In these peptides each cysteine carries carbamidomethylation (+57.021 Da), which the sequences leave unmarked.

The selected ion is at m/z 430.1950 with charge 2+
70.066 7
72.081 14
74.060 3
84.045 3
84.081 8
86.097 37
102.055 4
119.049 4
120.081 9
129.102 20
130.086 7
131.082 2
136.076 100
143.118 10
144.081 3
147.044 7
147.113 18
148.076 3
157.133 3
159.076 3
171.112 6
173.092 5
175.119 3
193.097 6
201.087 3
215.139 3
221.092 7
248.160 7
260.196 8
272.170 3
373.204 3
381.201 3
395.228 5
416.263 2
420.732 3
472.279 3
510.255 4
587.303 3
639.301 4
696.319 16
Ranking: {"YGEDFTK": "firm, 99%"}
Elemental formula: C39H54N8O14; Theoretical neutral mass: 858.3759 Da; Precursor error: -0.6 ppm; Intensity explained: 61%; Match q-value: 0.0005; Protein: Titin (PSYICH_LOCUS13344, A0A9P0D1M7); Protein's organism: Psylliodes chrysocephalus; Precursor neutral mass: 858.375 Da; Order not shown by the fragments: none
Identified fragments:
Imm-Y: 136.076
y1-H2O: 129.102
y1: 147.113
y6: 696.319
Imm-F: 120.081
Imm-K-NH3: 84.081
y1-NH3: 130.086
b2: 221.092
y2: 248.160
a2: 193.097
y3: 395.228
y4: 510.255
y5: 639.301
Imm-E: 102.055
Imm-E-H2O: 84.045
Imm-T: 74.060

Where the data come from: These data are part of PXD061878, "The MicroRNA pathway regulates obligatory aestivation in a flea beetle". This one is from Psylliodes chrysocephalus. Enzyme used for proteolysis: trypsin. Instrument used: Q Exactive. Fragmentation used: HCD.